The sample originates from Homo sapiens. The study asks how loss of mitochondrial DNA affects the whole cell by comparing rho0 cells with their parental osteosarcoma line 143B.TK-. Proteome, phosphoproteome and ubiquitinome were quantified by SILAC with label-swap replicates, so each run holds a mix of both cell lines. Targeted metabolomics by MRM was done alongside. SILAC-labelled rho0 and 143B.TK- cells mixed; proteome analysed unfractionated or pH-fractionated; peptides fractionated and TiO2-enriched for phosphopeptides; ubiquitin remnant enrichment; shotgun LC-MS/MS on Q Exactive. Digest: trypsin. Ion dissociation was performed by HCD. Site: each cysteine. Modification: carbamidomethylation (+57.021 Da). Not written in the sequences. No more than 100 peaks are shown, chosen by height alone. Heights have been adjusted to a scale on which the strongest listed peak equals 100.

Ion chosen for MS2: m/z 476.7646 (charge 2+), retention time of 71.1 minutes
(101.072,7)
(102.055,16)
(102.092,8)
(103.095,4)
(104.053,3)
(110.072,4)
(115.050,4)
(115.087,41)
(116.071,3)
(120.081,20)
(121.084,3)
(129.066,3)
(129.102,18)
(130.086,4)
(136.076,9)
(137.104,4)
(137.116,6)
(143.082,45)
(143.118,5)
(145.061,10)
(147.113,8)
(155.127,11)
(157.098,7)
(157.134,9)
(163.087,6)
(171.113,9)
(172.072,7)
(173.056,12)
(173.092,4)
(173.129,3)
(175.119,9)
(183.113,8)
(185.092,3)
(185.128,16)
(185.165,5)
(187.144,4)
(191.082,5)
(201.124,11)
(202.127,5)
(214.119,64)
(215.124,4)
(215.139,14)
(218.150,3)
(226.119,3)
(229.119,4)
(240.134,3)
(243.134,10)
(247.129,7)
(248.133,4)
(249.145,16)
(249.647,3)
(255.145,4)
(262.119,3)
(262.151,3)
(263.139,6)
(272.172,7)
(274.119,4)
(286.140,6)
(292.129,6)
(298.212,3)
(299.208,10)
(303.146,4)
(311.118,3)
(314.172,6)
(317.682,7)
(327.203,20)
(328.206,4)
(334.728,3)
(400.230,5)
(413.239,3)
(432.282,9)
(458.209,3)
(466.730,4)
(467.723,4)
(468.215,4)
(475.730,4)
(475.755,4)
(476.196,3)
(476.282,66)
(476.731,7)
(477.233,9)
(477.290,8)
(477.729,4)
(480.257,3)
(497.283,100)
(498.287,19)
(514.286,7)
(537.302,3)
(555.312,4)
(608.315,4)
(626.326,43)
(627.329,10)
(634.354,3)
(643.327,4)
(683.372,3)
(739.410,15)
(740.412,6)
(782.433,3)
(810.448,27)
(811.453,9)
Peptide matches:
1. (carb)-VAIEPGAPR (prob. 99%)
PTMs: carbamylation on the N-terminus | Theoretical neutral mass: 951.5138 Da | Intensity explained: 56% | Backbone bonds with an ion: 7 of 8 | Source protein: Sorbitol dehydrogenase (SORD, Q00796) | Location: 92-100
What each peak is:
175.119: y1
272.172: y2
400.230: y4
497.283: y5
249.145: y5(2+)
626.326: y6
739.410: y7
810.448: y8
143.082: b1
214.119: b2
327.203: b3
255.145: y2-17
480.257: y5-17
608.315: y6-18
115.087: a1
299.208: a3
101.072: internal GA-28
129.066: internal GA
157.134: internal AI-28
185.128: internal AI
215.139: internal IE-28
226.119: internal PGA
243.134: internal IE
314.172: internal AIE
102.055: immonium E
215.124: b2 iso1
249.647: y5(2+) iso1
328.206: b3 iso1
498.287: y5 iso1
627.329: y6 iso1
740.412: y7 iso1
811.453: y8 iso1